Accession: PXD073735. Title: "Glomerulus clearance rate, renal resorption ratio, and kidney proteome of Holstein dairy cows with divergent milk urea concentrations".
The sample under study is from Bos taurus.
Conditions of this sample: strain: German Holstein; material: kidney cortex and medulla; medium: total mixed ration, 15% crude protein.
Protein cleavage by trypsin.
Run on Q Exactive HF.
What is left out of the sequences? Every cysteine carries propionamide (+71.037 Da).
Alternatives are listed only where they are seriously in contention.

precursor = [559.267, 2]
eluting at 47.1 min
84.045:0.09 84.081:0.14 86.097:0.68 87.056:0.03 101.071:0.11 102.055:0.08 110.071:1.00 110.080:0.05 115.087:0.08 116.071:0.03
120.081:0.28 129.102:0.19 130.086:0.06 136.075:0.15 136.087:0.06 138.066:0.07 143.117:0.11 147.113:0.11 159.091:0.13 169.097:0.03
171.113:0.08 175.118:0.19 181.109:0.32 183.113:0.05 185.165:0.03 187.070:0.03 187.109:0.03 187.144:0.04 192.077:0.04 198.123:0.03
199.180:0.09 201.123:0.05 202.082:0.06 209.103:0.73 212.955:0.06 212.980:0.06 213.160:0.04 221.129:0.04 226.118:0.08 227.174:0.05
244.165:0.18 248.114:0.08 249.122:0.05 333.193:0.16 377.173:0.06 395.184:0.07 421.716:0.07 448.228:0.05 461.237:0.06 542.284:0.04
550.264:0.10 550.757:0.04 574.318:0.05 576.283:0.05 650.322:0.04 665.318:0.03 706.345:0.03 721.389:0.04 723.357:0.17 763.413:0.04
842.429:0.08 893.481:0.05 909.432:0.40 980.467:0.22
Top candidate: HAWFQWSR
Confidence: 90%
Runners-up: none
Modified residues: none
Formula: C54H68N16O11
Cleavages seen: 6 of 7
Protein match: Amino acid transporter heavy chain SLC3A1 (SLC3A1, Q3SZF7)
Neutral mass: 1116.519 Da
Marked peaks: imm(H) (110.071), b2 (209.103), y6 (909.432), a2 (181.109), imm(F) (120.081), y7 (980.467), y1 (175.118), y5 (723.357), imm(W) (159.091), imm(Q) (101.071), precursor-H2O^2+ (550.264), imm(Q-NH3) (84.045), b3 (395.184), b3-H2O (377.173), y4 (576.283), y3 (448.228), precursor-NH3^2+ (550.757)